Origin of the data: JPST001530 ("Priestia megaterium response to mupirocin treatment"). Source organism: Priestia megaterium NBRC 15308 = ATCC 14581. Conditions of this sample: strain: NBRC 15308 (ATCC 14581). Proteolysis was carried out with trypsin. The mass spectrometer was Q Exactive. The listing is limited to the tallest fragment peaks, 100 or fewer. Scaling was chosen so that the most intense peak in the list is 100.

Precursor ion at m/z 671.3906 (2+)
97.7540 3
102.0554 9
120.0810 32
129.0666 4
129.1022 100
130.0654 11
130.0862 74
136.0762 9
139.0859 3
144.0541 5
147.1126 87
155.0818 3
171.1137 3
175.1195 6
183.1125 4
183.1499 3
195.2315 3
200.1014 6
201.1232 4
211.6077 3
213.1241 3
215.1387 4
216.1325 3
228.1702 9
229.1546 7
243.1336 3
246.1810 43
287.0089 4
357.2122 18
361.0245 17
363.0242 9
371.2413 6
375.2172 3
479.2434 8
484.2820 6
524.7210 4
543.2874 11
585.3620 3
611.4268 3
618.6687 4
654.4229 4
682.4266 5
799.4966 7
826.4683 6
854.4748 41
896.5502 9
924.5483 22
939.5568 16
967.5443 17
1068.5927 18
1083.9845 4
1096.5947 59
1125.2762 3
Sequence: GDLTRPTLIEVK
Confidence: high, 99%
Mods: none
Molecular formula: C59H104N16O19
Precursor error: +0.2 ppm
Share of listed intensity explained: 70%
Bond coverage: 6 of 11
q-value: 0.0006
Protein match: Transketolase (tkt, A0A0B6ALW7)
Protein's organism: Priestia megaterium
Observed mass: 1340.767 Da
Fragment annotation: 102.0554 is imm E | 129.1022 is y1-H2O | 130.0862 is y1-NH3 | 147.1126 is y1 | 215.1387 is int. LT | 228.1702 is y2-H2O | 229.1546 is y2-NH3 | 243.1336 is int. IE | 246.1810 is y2 | 357.2122 is y3-H2O | 371.2413 is int. LTR | 375.2172 is y3 | 484.2820 is b9^2 | 543.2874 is b5 | 585.3620 is y10^2 | 799.4966 is y7 | 854.4748 is b8 | 939.5568 is a9 | 967.5443 is b9 | 1096.5947 is b10